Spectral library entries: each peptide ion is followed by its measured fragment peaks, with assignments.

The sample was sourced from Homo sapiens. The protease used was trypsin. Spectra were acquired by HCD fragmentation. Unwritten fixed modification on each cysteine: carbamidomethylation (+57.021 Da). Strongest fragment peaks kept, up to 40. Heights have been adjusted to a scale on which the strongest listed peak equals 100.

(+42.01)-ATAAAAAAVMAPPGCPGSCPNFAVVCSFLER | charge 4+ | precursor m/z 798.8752
240.135	9	?
268.130	49	b3-H2O
269.162	10	?
285.156	10	int AAAA
286.140	76	b3
304.161	10	y2
357.177	89	b4
359.172	12	int PNF
384.171	18	?
402.144	11	int CPGS
412.165	38	int PPGC
417.248	10	y3
428.215	78	b5
444.229	10	?
499.252	76	b6
515.266	12	?
564.315	11	y4
570.289	80	b7
586.220	14	?
613.238	10	int PGSCPN
623.317	12	b8-H2O
641.326	67	b8
651.348	31	y5
653.265	9	?
740.395	37	b9
811.378	77	y6
813.291	27	?
831.344	10	?
910.446	100	y7
920.432	11	y16²⁺
1009.516	72	y8
1024.399	20	?
1080.553	51	y9
1126.015	20	y20²⁺
1171.472	10	?
1227.631	15	y10
1228.618	9	?
1242.501	12	?
1341.605	9	?
1438.715	30	y12
Confidence: very high, 99%

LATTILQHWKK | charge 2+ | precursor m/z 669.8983
120.081	37	?
129.102	83	y1-H2O
130.086	25	y1-NH3
134.993	63	?
145.060	13	?
147.112	45	y1
157.133	45	a2
162.022	30	?
166.965	15	?
175.119	30	?
177.033	100	?
179.048	51	?
185.128	59	b2
210.025	31	?
215.139	12	?
228.135	12	?
237.007	33	?
274.186	66	?
308.091	75	?
323.923	13	?
331.044	93	?
359.027	27	?
361.027	33	?
369.212	29	b4-H2O
460.087	50	?
461.284	33	y3
527.312	31	y8²⁺
538.773	11	?
568.830	13	y9-H2O²⁺
577.834	54	y9²⁺
598.343	16	y4
613.355	28	y10²⁺
613.858	30	y10²⁺ iso1
679.346	13	?
726.405	15	y5
839.489	76	y6
870.423	12	?
952.574	27	y7
1053.617	25	y8
1154.668	27	y9
Confidence: very high, 99%

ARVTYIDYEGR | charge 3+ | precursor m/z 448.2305
136.076	59	imm Y
158.092	8	y1-NH3
175.119	10	y1
183.113	16	int VT-H2O
201.123	23	int VT
211.122	8	b2-NH3
215.114	6	y2-NH3
228.146	6	b2
229.118	13	int ID
232.140	44	y2
242.150	9	?
244.165	41	?
251.102	22	int DY-CO
279.098	6	int DY
313.187	12	?
326.146	5	?
343.172	6	y3-H2O
357.249	7	?
361.183	36	y3
384.233	6	?
400.267	6	a4
410.251	9	b4-H2O
428.265	24	b4
452.250	6	?
519.304	11	?
523.287	7	?
524.246	62	y4
539.319	13	?
547.299	25	?
556.346	24	?
563.330	51	a5
591.325	100	b5
621.262	10	y5-H2O
622.255	6	?
639.273	97	y5
669.429	25	?
676.413	9	a6
704.408	8	b6
752.357	8	y6
819.436	21	b7
Confidence: very high, 99%